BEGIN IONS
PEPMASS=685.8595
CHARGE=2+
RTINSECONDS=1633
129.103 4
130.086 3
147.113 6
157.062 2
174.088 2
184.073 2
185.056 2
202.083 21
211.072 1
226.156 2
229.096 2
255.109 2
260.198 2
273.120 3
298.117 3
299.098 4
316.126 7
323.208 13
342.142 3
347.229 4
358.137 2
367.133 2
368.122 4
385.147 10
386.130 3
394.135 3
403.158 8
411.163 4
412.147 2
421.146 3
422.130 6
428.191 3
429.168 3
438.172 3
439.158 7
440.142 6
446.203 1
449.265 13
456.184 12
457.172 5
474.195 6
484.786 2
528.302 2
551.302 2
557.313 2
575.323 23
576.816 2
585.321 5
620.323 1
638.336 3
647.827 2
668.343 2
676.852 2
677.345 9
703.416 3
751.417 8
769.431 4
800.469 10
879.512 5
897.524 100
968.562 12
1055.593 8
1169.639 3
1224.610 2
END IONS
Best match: SNNSAPPKPMSLK - 99%
Modified residues: none; Molecular formula: C58H99N17O19S; Calculated mass: 1369.7024 Da; Explained intensity: 81%; Bond coverage: 10 of 12; Protein: T-complex protein 10A homolog 1 (TCP10L, Q8TDR4); Taxon: Homo sapiens; Neutral mass: 1369.704 Da; Residues whose order the peaks leave open: S1-N2, P9-M10
Peak annotations: 129.103 is y1-H2O, 130.086 is y1-NH3, 147.113 is y1, 174.088 is a2, 184.073 is b2-H2O, 185.056 is b2-NH3, 202.083 is b2, 226.156 is int(PK), 255.109 is int(NSA-H2O), 260.198 is y2, 273.120 is int(NSA), 298.117 is b3-H2O, 299.098 is b3-NH3, 316.126 is b3, 323.208 is int(PPK), 347.229 is y3, 385.147 is b4-H2O, 386.130 is b4-NH3, 403.158 is b4, 446.203 is a5, 449.265 is y8(2+), 456.184 is b5-H2O, 457.172 is b5-NH3, 474.195 is b5, 484.786 is y9(2+), 528.302 is y10(2+), 551.302 is int(PPKPM), 557.313 is y5-H2O, 575.323 is y5, 585.321 is y11(2+), 638.336 is int(PPKPMS), 676.852 is parent-H2O(2+), 677.345 is parent-NH3(2+), 703.416 is y6, 800.469 is y7, 879.512 is y8-H2O, 897.524 is y8, 968.562 is y9, 1055.593 is y10, 1169.639 is y11, 1224.610 is b12

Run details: Species of origin: Homo sapiens. Dissociation method: HCD.